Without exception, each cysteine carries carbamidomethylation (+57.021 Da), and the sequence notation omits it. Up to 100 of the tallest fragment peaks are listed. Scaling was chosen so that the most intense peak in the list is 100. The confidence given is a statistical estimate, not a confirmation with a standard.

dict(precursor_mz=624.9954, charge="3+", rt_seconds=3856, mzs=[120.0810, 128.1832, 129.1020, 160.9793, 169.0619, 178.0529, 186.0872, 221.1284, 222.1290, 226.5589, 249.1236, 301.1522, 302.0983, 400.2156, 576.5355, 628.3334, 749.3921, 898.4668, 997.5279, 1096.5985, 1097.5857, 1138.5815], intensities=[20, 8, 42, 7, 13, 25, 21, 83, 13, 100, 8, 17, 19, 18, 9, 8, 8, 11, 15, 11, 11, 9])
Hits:
* TFDGEVKVVDGNIVVN(-nh3)GK (35%)
Observed mass: 1871.964 Da
What each peak is: imm(F) = 120.08, y1-H2O = 129.10, a2 = 221.13, a2 iso1 = 222.13, b2 = 249.12, y3 = 301.15, int DGE = 302.10, y4 = 400.22, y9 = 898.47, y10 = 997.53, y11 = 1096.60

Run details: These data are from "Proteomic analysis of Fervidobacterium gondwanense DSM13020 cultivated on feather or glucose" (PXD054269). Sample origin: Fervidobacterium gondwanense DSM 13020. The protein sample was treated with trypsin for digestion. Mass spectrometer: Orbitrap Exploris 480.